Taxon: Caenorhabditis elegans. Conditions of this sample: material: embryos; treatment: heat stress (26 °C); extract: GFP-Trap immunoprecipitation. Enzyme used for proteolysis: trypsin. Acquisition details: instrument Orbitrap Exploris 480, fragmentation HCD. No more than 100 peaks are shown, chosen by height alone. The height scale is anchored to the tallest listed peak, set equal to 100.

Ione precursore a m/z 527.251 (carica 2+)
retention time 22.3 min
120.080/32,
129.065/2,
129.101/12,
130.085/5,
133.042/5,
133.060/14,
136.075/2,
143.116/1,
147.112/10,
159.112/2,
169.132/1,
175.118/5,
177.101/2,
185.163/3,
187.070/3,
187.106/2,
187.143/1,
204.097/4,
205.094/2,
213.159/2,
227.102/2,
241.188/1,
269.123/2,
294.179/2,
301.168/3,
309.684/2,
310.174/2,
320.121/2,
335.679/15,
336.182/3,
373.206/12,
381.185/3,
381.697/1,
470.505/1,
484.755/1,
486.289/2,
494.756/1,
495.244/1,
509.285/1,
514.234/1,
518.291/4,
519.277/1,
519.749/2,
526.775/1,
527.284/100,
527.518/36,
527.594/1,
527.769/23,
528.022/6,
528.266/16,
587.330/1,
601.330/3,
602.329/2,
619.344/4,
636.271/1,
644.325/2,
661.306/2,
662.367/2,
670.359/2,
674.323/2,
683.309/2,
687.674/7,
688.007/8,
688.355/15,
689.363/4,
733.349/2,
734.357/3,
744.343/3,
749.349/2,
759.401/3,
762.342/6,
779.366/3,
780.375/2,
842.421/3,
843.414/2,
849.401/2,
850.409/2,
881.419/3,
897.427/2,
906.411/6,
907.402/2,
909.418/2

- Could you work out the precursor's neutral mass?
  Neutral mass: 1052.487 Da; formula: (m/z − 1.00728) × 2.

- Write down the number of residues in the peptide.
  Number of residues: 9.

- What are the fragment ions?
  147.112: y1, 373.206: y3, 486.289: y4, 587.330: y5, 294.179: y5^2, 734.357: y6, 849.401: y7, 906.411: y8, 205.094: b2, 320.121: b3, 907.402: b8, 129.101: y1-H2O, 130.085: y1-NH3, 842.421: y8-CH4SO, 177.101: a2, 495.244: precursor-CH4SO^2, 120.080: immonium F, 850.409: y7 iso1

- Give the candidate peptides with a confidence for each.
  1. FGDM(+15.99)TLPEK	very strong, 99%

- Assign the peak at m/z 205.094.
  m/z 205.094 = b2; the first 2 residues (FG), charge 1+.